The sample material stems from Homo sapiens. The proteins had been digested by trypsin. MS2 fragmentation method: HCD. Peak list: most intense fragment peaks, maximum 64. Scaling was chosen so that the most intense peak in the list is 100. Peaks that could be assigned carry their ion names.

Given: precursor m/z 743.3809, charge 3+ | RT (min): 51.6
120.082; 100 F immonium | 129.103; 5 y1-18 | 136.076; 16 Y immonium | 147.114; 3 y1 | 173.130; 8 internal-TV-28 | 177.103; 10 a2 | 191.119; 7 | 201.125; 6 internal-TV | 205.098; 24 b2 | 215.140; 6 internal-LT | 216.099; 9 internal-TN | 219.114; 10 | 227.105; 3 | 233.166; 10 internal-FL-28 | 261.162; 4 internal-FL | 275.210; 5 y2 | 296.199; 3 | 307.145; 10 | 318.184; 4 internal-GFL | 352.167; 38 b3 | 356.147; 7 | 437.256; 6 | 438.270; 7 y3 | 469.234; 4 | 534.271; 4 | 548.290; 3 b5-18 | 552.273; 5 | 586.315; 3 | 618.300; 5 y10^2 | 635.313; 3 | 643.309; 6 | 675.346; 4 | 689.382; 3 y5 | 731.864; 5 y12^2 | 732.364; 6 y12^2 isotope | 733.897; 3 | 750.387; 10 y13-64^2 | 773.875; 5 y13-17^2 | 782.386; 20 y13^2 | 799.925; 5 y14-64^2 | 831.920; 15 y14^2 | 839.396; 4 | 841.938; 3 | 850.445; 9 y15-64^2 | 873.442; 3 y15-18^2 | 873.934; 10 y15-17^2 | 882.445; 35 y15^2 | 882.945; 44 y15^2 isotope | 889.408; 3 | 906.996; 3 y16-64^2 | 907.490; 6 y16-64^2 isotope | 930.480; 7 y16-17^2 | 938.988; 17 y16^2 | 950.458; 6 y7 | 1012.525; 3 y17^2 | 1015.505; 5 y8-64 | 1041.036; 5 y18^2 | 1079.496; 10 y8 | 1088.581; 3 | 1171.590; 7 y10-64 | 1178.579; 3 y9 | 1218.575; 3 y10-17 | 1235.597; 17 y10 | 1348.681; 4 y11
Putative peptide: FGFLTVTNLGVENM(+15.99)NHYKK
Certainty: almost certain
Modifications: oxidation on M14 | Monoisotopic mass: 2227.1096 Da | Matched intensity: 85% | Cleavages seen: 16 of 18 | Order taken from the database: N13-M14, N15-H16